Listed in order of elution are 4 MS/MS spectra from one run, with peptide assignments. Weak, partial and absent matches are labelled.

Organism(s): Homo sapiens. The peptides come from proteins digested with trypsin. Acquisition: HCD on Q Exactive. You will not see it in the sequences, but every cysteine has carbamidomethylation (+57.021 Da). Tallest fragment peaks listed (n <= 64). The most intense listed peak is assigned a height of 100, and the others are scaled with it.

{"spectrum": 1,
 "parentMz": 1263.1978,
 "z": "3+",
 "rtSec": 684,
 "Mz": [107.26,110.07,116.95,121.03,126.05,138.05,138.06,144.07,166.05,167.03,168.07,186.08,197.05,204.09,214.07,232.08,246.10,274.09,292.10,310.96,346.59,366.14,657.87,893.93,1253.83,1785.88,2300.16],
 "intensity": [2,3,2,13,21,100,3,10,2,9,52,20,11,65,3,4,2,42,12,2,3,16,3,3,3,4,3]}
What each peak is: none made
Proposed peptide: no reliable match

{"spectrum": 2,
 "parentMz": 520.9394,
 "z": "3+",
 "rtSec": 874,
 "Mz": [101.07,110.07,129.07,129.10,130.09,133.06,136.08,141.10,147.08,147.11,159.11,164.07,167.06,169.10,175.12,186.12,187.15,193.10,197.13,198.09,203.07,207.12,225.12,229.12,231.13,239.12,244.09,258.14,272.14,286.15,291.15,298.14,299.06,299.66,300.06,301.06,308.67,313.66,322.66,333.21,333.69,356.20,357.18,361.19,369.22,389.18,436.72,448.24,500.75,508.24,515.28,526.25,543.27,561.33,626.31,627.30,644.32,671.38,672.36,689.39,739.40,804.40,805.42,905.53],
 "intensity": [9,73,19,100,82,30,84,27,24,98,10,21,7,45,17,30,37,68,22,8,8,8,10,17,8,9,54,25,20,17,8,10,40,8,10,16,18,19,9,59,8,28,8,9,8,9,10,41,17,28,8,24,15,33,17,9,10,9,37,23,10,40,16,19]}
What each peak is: none made
Proposed peptide: not identified

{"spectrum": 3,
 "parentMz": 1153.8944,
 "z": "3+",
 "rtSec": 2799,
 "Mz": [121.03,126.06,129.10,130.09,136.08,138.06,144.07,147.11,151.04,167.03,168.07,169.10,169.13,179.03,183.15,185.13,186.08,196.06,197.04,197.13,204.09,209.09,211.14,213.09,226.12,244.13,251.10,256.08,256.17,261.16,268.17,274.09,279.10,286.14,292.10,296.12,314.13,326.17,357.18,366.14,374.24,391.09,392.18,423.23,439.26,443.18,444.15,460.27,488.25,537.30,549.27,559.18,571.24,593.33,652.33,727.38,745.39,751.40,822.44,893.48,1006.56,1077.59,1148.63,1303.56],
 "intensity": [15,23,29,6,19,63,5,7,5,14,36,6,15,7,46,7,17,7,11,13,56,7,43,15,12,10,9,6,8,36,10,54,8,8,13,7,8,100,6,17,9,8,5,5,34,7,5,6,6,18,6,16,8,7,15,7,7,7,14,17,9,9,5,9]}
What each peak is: none made
Proposed peptide: none found

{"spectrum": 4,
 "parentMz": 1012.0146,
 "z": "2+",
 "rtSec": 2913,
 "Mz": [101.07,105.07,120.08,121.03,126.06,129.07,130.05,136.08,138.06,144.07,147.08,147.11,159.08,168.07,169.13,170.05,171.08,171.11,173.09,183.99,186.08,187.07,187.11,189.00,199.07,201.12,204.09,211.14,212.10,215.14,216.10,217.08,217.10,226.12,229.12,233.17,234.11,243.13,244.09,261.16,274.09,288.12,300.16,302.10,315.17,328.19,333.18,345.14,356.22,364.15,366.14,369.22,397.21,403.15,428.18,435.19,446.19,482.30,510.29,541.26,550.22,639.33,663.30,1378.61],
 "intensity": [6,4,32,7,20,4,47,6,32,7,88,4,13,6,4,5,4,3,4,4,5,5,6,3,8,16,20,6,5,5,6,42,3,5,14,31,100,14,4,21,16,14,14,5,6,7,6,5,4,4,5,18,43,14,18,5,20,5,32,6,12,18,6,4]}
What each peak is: none made
Proposed peptide: not identified